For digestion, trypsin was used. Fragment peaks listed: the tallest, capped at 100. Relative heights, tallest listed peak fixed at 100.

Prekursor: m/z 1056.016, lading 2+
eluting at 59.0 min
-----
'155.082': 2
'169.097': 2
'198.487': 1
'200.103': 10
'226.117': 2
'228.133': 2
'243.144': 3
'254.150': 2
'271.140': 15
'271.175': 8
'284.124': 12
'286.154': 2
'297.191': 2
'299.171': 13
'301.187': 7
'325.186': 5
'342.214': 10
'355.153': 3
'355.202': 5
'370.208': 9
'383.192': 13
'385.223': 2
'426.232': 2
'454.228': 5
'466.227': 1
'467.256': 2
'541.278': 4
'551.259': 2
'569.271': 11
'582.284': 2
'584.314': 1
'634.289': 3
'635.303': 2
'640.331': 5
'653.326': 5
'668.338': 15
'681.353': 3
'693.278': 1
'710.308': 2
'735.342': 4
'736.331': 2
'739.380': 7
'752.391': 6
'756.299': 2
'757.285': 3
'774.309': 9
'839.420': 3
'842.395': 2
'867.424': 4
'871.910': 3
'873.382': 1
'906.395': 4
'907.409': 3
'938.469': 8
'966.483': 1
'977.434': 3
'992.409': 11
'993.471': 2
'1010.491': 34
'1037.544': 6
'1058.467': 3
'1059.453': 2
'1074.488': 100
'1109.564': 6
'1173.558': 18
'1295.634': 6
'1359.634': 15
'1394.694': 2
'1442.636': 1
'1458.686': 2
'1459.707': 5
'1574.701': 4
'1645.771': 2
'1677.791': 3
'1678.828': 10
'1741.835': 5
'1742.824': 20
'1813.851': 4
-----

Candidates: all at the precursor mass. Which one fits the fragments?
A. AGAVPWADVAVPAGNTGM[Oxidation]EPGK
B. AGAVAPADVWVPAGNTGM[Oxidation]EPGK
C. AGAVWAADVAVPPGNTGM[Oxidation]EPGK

Choice B, AGAVAPADVWVPAGNTGM[Oxidation]EPGK.

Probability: 0.99
Fragment matches:
155.082 internal PG
169.097 internal AP
200.103 b3
226.117 internal PAG
228.133 internal GAV
271.175 a4
284.124 internal PAD
286.154 internal VW
299.171 b4
301.187 y3
325.186 internal VPAG
342.214 a5
370.208 b5
383.192 internal PADV
385.223 internal VWV
467.256 b6
569.271 internal PADVW
634.289 y6
653.326 b8
668.338 internal PADVWV
735.342 y7
752.391 b9
842.395 y9-64
906.395 y9
938.469 b10
977.434 y10
1010.491 y11-64
1037.544 b11
1074.488 y11
1109.564 y12-64
1173.558 y12
1295.634 y13-64
1359.634 y13
1458.686 y14
1741.835 y17